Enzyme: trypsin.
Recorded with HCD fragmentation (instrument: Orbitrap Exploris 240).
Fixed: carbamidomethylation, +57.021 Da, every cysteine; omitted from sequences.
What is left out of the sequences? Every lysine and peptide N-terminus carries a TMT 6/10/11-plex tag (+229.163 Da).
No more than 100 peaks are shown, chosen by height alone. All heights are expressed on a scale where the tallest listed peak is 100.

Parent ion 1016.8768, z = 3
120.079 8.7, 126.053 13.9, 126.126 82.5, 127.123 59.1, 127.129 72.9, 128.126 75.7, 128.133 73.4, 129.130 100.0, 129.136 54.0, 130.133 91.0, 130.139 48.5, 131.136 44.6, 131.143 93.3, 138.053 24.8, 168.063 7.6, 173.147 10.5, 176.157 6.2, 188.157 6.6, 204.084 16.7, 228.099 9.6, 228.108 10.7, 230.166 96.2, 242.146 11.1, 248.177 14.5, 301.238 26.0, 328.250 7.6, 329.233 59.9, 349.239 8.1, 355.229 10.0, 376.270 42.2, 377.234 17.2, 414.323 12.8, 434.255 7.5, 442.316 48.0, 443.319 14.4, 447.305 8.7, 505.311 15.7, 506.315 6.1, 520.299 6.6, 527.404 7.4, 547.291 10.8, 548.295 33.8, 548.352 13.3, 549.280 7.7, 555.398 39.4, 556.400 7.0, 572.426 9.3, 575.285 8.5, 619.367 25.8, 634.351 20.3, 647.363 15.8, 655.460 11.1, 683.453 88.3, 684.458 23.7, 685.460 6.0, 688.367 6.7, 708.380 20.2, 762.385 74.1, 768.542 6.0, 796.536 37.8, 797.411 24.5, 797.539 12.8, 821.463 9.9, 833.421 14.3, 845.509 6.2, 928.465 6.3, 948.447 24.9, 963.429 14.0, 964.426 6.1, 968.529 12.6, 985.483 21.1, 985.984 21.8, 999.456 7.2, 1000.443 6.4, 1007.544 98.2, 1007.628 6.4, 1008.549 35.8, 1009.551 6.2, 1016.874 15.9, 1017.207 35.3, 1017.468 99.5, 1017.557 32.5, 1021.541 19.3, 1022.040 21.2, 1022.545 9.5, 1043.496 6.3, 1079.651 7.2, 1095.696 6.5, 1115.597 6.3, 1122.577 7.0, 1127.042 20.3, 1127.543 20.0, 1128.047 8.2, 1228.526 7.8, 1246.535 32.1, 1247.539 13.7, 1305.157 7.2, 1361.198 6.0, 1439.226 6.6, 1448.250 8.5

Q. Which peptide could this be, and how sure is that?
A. VIIQLPAN[+0.9840]GGKECSDPLYEEK
Certainty: 98%

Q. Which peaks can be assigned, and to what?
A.
129.130	reporter ion
1007.544	y(6)
230.166	tag ion
131.143	reporter ion
130.133	reporter ion
683.453	b(4)
126.126	reporter ion
128.126	reporter ion
128.133	reporter ion
127.129	reporter ion
329.233	b(1)
127.123	reporter ion
129.136	reporter ion
130.139	reporter ion
442.316	b(2)
131.136	reporter ion
376.270	y(1)
555.398	b(3)
796.536	b(5)
1008.549	y(6) 13C
1017.207	prec(3+) 13C
301.238	a(1)
797.411	y(4)
684.458	b(4) 13C
985.984	y(13)(2+) 13C
1022.040	b(15)(2+) 13C
985.483	y(13)(2+)
1127.042	y(16)(2+)
634.351	y(3)
1127.543	y(16)(2+) 13C
1021.541	b(15)(2+)
1016.874	prec(3+)
505.311	y(2)
443.319	b(2) 13C
414.323	a(2)
797.539	b(5) 13C
242.146	int. IQ
655.460	a(4)
355.229	int. IIQ
1022.545	b(15)(2+) 13C2
1128.047	y(16)(2+) 13C2
527.404	a(3)
1079.651	b(8)
556.400	b(3) 13C
1122.577	y(7)
928.465	y(11)(2+)
1009.551	y(6) 13C2
506.315	y(2) 13C
768.542	a(5)
685.460	b(4) 13C2

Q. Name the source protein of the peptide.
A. Thrombospondin type-1 domain-containing protein 7A (Thsd7a, Q69ZU6), residues 791 to 811.

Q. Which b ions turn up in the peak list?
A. b1, b2, b3, b4, b5, b8 and b15.

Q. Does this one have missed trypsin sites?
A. missed=1; after K11.